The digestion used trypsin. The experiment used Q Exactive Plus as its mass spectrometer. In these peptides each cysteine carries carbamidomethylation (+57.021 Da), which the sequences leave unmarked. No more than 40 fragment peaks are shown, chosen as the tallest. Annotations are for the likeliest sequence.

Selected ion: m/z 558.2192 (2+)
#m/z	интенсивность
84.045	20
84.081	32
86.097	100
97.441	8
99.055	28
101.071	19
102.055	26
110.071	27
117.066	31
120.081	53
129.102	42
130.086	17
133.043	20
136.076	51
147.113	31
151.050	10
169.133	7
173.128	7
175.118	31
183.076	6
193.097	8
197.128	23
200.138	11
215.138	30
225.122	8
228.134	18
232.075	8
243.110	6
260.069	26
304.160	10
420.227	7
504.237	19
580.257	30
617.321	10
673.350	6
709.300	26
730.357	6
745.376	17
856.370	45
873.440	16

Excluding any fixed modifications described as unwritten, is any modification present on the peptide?
Yes, report acetylation on the N-terminus.

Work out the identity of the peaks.
Imm-E-H2O	84.045
Imm-K-NH3	84.081
Imm-L/I	86.097
Imm-E	102.055
Imm-F	120.081
y1-H2O	129.102
y1-NH3	130.086
Imm-C(cam)	133.043
y1	147.113
a2	232.075
b2	260.069
y3	420.227
y4	580.257
y5	709.300
y6	856.370

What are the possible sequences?
(+42.01)-GCFECCIK [very high]

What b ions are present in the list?
b2.

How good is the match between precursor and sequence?
The m/z should be 558.2196 in theory, so the error is -0.7 ppm.

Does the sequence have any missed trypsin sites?
None present.